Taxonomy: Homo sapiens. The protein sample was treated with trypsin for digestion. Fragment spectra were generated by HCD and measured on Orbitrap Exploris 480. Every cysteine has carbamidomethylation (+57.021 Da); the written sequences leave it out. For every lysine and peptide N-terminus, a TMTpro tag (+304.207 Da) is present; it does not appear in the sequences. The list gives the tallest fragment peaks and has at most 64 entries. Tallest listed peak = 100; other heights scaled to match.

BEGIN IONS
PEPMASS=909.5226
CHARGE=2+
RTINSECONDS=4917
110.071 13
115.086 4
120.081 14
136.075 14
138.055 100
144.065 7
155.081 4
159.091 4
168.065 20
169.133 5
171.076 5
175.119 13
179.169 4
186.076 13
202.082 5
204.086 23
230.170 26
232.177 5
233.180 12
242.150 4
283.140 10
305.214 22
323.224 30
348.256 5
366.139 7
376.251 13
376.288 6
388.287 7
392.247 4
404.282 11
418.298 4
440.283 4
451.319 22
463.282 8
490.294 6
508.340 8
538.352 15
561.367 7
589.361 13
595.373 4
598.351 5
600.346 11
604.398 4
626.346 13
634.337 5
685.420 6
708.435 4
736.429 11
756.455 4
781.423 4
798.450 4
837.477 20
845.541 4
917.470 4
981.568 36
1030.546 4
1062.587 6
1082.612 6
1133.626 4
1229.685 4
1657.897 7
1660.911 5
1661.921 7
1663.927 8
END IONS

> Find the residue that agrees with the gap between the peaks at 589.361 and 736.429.
For a gap of 147.068, the match is phenylalanine (F), with residue mass 147.068.

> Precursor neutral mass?
1817.031 Da [(m/z − 1.00728) × 2].

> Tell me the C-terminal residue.
Residue: lysine (K).

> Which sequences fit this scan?
AGGVFTPGAAFSK
Probability correct: 99%

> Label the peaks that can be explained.
451.319 = y1 | 538.352 = y2 | 685.420 = y3 | 756.455 = y4 | 981.568 = y7 | 1082.612 = y8 | 1229.685 = y9 | 376.251 = b1 | 490.294 = b3 | 589.361 = b4 | 736.429 = b5 | 837.477 = b6 | 1062.587 = b9 | 1133.626 = b10 | 348.256 = a1 | 561.367 = a4 | 708.435 = a5 | 120.081 = imm F | 305.214 = whole tag